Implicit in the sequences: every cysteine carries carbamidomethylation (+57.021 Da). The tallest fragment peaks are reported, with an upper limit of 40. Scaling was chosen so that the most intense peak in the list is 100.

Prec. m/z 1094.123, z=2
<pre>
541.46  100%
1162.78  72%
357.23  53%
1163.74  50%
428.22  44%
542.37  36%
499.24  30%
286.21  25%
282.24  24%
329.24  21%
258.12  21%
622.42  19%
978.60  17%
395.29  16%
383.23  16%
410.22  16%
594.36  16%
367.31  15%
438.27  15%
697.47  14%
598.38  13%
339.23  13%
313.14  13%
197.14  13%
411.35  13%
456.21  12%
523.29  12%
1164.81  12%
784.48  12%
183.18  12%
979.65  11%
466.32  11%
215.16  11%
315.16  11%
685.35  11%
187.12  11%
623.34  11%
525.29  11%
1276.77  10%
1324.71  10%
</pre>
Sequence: VDAAVAAGEQLPSPLAGVPLALK
Assignment confidence: 90%
Modified residues: none
Elemental formula: C99H167N25O30
Bond coverage: 10 of 22
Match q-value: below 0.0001
Source protein: Glutamyl-tRNA(Gln) amidotransferase subunit A (gatA, I7FB57)
Species: Mycolicibacterium smegmatis
Neutral mass: 2186.231 Da
What each peak is: 541.46 [y5]; 697.47 [y7]; 978.60 [y10]; 1162.78 [y12]; 215.16 [b2]; 286.21 [b3]; 357.23 [b4]; 456.21 [b5]; 598.38 [b7]; 784.48 [b9]; 622.42 [y6-H2O]; 197.14 [b2-H2O]; 339.23 [b4-H2O]; 438.27 [b5-H2O]; 187.12 [a2]; 258.12 [a3]; 329.24 [a4]; 428.22 [a5]; 499.24 [a6]; 542.37 [y5 13C]; 979.65 [y10 13C]; 1163.74 [y12 13C]

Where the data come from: The sample was prepared from Mycolicibacterium smegmatis. Peptides were generated by digestion with trypsin. Acquisition instrument: Orbitrap Fusion. The fragment scans are low resolution (about ±0.5 m/z).